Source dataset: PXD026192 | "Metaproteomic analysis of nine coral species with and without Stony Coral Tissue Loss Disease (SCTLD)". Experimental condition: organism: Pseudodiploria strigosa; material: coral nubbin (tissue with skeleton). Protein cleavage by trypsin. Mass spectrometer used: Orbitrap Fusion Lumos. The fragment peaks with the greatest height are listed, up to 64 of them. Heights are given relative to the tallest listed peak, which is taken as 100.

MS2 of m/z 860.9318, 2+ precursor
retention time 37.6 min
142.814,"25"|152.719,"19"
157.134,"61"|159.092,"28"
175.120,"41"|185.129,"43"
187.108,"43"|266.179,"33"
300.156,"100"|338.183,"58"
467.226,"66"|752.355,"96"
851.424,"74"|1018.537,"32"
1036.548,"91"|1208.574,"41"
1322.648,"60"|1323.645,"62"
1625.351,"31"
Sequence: AIDVNGDGKVGLDEYR, probability 99%
PTMs: none; Elemental formula: C73H117N21O27; Calculated monoisotopic mass: 1719.8428 Da; Precursor error: +3.6 ppm; Matched intensity: 82%; Backbone bonds with an ion: 10 of 15; Neutral mass: 1719.849 Da
Assignments: {"a2+": 157.13, "y1+": 175.12, "b2+": 185.13, "b3+": 300.16, "y2+": 338.18, "y3+": 467.23, "y6+": 752.36, "y7+": 851.42, "y9-H2O+": 1018.54, "y9+": 1036.55, "y11+": 1208.57, "y12+": 1322.65, "y12+ iso1": 1323.65}